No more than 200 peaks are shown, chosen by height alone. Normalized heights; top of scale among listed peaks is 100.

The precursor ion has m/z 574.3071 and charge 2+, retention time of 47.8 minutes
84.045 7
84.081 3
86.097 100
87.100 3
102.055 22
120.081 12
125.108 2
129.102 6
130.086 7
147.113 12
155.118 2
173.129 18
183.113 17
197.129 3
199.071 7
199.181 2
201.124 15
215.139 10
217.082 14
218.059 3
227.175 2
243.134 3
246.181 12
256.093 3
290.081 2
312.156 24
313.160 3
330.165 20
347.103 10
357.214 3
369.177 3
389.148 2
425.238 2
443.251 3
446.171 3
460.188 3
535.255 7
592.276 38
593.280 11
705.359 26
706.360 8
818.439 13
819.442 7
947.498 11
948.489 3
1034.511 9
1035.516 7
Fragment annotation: 86.097 [L/I immonium]; 592.276 [y5]; 705.359 [y6]; 312.156 [b3-H2O]; 102.055 [E immonium]; 330.165 [b3]; 173.129 [a2]; 183.113 [b2-H2O]; 201.124 [b2]; 217.082 [SE internal]; 818.439 [y7]; 246.181 [y2]; 147.113 [y1]; 593.280 [y5 13C]; 947.498 [y8]; 347.103 [GC[+57.0215]E internal]; 215.139 [EL-CO internal]; 1034.511 [y9]; 706.360 [y6 13C]; 1035.516 [y9 13C]; 535.255 [y4]; 84.045 [E-H2O immonium]; 130.086 [y1-NH3]; 199.071 [SE-H2O internal]; 819.442 [y7 13C]; 129.102 [y1-H2O]; 87.100 [L/I immonium 13C]; 243.134 [EL internal]; 218.059 [GC[+57.0215] internal]; 460.188 [LGC[+57.0215]E internal]; 357.214 [y3-H2O]; 84.081 [K-NH3 immonium]; 313.160 [b3-H2O 13C]; 443.251 [b4]; 446.171 [GC[+57.0215]EV internal]; 290.081 [C[+57.0215]E internal]; 199.181 [LL-CO internal]; 389.148 [C[+57.0215]EV internal]; 425.238 [b4-H2O]; 227.175 [LL internal]
Candidate peptides:
1. LSELLGC[+57.0215]EVK	99%
Modifications: carbamidomethylation on C7
Theoretical neutral mass: 1146.5955 Da
Precursor mass error: +3.6 ppm
Share of listed intensity explained: 94%
Bonds covered: 8 of 9
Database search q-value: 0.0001
Observed mass: 1146.600 Da

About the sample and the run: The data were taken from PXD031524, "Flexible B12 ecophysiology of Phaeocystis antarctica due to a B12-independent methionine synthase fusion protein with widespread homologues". The material is from Phaeocystis antarctica. The proteins underwent trypsin digestion. Data were collected on Q Exactive.